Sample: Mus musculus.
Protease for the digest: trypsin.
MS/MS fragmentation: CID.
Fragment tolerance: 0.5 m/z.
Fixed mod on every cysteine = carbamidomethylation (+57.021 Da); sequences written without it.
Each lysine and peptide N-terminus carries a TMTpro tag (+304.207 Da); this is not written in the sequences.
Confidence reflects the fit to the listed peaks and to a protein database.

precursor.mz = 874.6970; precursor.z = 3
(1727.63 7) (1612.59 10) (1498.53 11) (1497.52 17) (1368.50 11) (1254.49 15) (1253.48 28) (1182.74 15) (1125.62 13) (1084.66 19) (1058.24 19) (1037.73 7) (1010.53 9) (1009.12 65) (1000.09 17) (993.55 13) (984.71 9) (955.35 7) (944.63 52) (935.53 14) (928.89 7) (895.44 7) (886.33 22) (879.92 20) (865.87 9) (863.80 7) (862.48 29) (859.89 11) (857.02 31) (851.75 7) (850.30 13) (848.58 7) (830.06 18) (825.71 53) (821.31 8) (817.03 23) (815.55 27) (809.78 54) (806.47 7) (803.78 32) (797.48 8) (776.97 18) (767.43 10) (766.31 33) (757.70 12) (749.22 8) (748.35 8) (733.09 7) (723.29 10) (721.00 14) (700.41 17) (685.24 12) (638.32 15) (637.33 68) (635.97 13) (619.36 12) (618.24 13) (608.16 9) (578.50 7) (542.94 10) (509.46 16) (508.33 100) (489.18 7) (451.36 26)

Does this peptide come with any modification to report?
Yes, the peptide is modified: phosphorylation on S6.

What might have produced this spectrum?
* STDDYS[Phospho]EADEDDEEEGK - 0.95

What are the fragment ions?
451.36 y1, 508.33 y2, 509.46 y2 isotope, 578.50 b8-H3PO4++, 608.16 b3, 618.24 b8-H2O++, 635.97 b9-H3PO4++, 637.33 y3, 638.32 y3 isotope, 685.24 y9++ or b9++, 700.41 b10-H3PO4++, 721.00 y10++, 723.29 b4, 748.35 y4-H2O, 757.70 b11-H3PO4++, 766.31 y4, 767.43 y4 isotope, 815.55 b12-H3PO4++, 859.89 y12-H2O++, 879.92 b13-H3PO4++, 886.33 b5, 895.44 y5, 928.89 b13++, 944.63 b14-H3PO4++, 955.35 b6-H3PO4, 993.55 b14++ or y6-NH3, 1009.12 b15-H3PO4++, 1010.53 y6, 1037.73 b16-H3PO4++, 1058.24 b15++, 1125.62 y7, 1253.48 b8, 1368.50 b9, 1497.52 b10, 1498.53 b10 isotope, 1612.59 b11, 1727.63 b12

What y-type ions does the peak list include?
y1, y2, y3, y4, y5, y6, y7 and y10.